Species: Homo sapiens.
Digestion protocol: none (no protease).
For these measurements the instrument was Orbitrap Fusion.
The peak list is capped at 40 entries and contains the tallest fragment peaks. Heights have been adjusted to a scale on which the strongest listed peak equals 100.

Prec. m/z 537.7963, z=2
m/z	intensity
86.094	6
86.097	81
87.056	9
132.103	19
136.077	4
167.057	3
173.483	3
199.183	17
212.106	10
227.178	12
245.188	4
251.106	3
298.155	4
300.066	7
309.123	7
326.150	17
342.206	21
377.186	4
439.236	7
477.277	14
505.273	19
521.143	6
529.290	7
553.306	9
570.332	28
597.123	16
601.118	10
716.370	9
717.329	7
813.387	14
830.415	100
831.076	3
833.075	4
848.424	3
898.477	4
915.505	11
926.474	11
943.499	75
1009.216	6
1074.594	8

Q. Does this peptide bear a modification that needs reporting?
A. Modifications to report: none.

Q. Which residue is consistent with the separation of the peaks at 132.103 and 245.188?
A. It works out to 113.085, which fits leucine or isoleucine (L/I) (residue mass 113.084).

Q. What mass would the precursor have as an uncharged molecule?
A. Using (m/z − 1.00728) × 2, the mass is 1073.578 Da.

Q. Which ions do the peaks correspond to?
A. 86.10 Imm-L/I; 87.06 Imm-N; 132.10 y1; 136.08 Imm-Y; 199.18 a2; 212.11 int PN; 227.18 b2; 245.19 y2; 326.15 int PNN; 342.21 b3; 439.24 int PNNL; 477.28 a4; 505.27 b4; 529.29 precursor-NH3^2+; 553.31 y5-NH3; 570.33 y5; 716.37 b6; 813.39 b7-NH3; 830.42 b7; 848.42 y7; 915.51 a8; 926.47 b8-NH3; 943.50 b8; 1074.59 precursor

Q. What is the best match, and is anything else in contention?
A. LLDYPNNLL (prob. 99%)